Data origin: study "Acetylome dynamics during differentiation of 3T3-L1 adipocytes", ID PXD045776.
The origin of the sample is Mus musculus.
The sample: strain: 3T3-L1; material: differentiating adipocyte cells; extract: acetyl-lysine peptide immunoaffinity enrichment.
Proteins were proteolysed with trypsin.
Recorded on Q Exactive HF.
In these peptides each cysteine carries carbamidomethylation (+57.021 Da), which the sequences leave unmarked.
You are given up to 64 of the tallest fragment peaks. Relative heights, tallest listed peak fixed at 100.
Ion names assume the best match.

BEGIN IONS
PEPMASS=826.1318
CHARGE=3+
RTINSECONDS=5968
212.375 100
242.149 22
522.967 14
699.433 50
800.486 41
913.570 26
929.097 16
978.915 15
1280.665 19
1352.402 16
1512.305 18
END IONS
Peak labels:
  699.433 y6
  800.486 y7
  913.570 y8
  242.149 b3
Best candidate: GIAVHPELFSIDNGLLTPTLK(ac)AK (confidence 0.55); else GIAVHPELFSIDNGLLTPTLKAK(ac) (confidence 0.05); else anything else (confidence 0.40)
Observed mass: 2475.374 Da